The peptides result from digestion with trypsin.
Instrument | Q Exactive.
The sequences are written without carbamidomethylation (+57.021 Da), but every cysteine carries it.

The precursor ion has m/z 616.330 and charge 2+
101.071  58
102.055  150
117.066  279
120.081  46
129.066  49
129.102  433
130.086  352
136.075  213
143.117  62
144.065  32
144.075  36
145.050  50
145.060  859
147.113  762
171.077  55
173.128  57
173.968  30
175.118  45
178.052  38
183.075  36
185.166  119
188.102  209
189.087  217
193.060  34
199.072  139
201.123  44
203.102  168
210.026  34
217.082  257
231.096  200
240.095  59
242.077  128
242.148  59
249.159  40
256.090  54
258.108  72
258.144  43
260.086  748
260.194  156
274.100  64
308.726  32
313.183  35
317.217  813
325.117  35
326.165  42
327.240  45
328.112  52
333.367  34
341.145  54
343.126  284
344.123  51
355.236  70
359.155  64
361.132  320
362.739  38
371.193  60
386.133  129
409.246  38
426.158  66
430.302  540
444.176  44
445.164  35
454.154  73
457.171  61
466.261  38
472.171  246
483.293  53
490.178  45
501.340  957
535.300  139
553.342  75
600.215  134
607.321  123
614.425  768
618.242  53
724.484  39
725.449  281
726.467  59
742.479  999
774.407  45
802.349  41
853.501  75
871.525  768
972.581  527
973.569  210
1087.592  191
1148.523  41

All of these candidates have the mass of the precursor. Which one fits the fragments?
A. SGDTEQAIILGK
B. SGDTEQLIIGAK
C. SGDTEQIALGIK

C, sequence SGDTEQIALGIK.

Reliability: very strong, 99%
Fragment annotation: 147.113: y1; 260.194: y2; 317.217: y3; 430.302: y4; 501.340: y5; 614.425: y6; 742.479: y7; 871.525: y8; 972.581: y9; 1087.592: y10; 145.060: b2; 260.086: b3; 361.132: b4; 490.178: b5; 618.242: b6; 802.349: b8; 129.102: y1-18; 130.086: y1-17; 725.449: y7-17; 853.501: y8-18; 535.300: y10-18^2; 242.077: b3-18; 343.126: b4-18; 472.171: b5-18; 600.215: b6-18; 117.066: a2; 607.321: precursor-18^2; 189.087: int. DT-28; 199.072: int. DT-18; 203.102: int. TE-28; 217.082: int. DT; 231.096: int. TE; 240.095: int. EQ-18; 242.148: int. QI; 256.090: int. GDT-18; 258.108: int. EQ; 274.100: int. GDT; 341.145: int. TEQ-18; 355.236: int. IALG; 359.155: int. TEQ; 371.193: int. EQI; 101.071: immonium Q; 102.055: immonium E